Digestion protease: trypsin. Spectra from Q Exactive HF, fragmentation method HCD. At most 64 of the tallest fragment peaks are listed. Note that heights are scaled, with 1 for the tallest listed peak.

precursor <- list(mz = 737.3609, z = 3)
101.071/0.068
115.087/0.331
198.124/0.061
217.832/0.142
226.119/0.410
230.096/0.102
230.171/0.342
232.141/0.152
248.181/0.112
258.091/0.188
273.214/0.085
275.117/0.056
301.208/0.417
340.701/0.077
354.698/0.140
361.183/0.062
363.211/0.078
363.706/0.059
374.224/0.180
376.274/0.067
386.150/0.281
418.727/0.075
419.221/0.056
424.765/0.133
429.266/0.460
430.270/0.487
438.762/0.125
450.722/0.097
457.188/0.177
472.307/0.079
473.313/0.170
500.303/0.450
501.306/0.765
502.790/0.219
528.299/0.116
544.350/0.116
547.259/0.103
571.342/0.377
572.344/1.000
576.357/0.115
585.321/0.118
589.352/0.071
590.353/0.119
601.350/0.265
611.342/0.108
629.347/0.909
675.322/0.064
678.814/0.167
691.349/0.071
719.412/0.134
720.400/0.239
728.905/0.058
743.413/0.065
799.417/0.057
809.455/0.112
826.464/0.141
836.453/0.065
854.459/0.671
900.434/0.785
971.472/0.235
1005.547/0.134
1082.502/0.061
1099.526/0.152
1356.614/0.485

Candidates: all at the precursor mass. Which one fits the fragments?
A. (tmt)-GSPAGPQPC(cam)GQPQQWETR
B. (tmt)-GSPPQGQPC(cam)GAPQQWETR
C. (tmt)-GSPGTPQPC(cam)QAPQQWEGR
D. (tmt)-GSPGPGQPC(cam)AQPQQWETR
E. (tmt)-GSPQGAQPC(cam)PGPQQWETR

C
Matched ions (b and y): 1 for A, 1 for B, 14 for C, 2 for D and 1 for E.

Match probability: 99%
Fragment matches: 629.347: b(5), 900.434: y(7), 854.459: b(7), 1356.614: y(11), 500.303: a(4), 230.171: intact tag, 386.150: QPC(cam) internal, 601.350: a(5), 971.472: y(8), 374.224: b(2), 457.188: PC(cam)QA internal, 678.814: y(11)++, 232.141: y(2), 1099.526: y(9), 826.464: a(7), 528.299: b(4), 611.342: b(5)-H2O, 547.259: y(4), 450.722: y(7)++, 101.071: immonium Q, 836.453: b(7)-H2O, 675.322: y(5), 361.183: y(3), 1082.502: y(9)-NH3